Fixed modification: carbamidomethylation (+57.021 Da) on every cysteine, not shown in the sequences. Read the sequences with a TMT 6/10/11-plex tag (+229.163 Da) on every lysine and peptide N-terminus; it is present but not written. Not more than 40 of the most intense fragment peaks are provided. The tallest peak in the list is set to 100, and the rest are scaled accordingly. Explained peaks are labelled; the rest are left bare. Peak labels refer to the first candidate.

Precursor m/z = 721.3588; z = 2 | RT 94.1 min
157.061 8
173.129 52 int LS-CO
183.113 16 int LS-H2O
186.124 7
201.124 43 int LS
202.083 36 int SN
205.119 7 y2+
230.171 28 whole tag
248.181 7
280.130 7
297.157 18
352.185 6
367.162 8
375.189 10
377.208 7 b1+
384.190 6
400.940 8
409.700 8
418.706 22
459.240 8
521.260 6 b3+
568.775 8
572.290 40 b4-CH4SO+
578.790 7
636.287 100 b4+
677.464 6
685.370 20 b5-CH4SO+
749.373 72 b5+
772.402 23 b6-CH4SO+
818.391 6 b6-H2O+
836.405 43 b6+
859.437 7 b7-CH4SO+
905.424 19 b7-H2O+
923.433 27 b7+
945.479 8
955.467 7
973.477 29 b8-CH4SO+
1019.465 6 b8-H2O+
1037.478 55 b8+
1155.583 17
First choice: M(ox)SGDLSSNVTVS
Confidence: firm, 99%
Also possible: none found
Modified residues: oxidation on M1; Elemental formula: C55[13C]4H101N14[15N]O24S; Calculated mass: 1440.6969 Da; Bonds covered: 8 of 11; Taxon: Homo sapiens; Neutral mass: 1440.703 Da

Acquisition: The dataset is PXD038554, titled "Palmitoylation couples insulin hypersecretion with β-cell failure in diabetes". The sample was taken from Mus musculus. Recorded for this sample: material: pancreatic islets; extract: acyl-RAC palmitoylated protein enrichment. Enzymatic digestion was performed using trypsin. MS instrument: Q Exactive HF.